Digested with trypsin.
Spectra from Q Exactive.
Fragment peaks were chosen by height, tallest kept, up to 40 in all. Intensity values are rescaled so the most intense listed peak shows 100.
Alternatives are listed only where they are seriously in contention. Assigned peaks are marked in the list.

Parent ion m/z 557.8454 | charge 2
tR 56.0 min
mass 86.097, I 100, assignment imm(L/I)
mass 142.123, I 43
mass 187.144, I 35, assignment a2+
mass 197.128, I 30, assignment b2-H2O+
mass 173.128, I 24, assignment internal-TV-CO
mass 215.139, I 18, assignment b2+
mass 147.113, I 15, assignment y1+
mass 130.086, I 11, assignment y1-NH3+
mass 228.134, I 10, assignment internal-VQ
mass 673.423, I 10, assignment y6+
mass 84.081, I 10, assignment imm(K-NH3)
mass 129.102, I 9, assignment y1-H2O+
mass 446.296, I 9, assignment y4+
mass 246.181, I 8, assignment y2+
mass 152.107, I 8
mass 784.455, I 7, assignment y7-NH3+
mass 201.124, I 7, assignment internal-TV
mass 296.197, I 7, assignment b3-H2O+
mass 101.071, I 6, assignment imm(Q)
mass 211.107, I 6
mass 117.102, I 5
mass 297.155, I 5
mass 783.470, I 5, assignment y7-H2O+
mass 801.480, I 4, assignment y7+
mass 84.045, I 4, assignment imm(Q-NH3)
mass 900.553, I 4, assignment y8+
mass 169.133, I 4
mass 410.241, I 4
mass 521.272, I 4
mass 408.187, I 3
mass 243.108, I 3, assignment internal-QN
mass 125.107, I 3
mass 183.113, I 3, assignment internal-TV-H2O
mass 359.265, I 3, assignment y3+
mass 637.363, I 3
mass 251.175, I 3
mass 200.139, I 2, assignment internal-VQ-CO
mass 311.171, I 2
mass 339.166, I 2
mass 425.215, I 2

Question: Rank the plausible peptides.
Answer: ITVQNLSIVK
Conf.: secure, 99%

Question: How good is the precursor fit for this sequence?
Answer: With a calculated m/z of 557.8452, the error comes to +0.4 ppm.

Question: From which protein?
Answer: Large ribosomal subunit protein uL3 (rplC, A0A0B6A998), residues 169 to 178.

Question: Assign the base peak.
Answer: The ion at m/z 86.097 is imm(L/I), corresponding to the immonium ion of leucine or isoleucine.